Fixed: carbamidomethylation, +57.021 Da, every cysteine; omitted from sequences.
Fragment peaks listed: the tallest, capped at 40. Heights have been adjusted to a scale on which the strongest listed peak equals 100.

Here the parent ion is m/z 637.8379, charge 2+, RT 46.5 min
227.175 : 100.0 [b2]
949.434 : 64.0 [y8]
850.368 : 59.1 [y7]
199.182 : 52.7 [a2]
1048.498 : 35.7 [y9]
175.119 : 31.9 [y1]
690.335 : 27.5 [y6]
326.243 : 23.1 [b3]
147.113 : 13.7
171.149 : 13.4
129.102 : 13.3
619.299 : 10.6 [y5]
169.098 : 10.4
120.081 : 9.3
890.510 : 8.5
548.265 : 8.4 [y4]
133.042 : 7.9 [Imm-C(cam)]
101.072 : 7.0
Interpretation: ILVVCAANVCR, 99%
Molecular formula: C53H95N17O15S2; Calculated mass: 1273.6635 Da; Mass error: -1.8 ppm; Bond coverage: 7 of 10; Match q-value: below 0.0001; Precursor neutral mass: 1273.661 Da; Residues whose order the peaks leave open: N8-C10

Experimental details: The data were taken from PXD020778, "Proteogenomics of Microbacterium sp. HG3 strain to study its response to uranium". The sample was taken from Microbacterium sp. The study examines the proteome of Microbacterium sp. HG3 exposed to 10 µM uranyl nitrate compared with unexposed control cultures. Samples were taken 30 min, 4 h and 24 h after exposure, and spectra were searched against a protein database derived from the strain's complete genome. Sample details: strain: HG3. The digesting enzyme was trypsin. Data were collected on Q Exactive HF.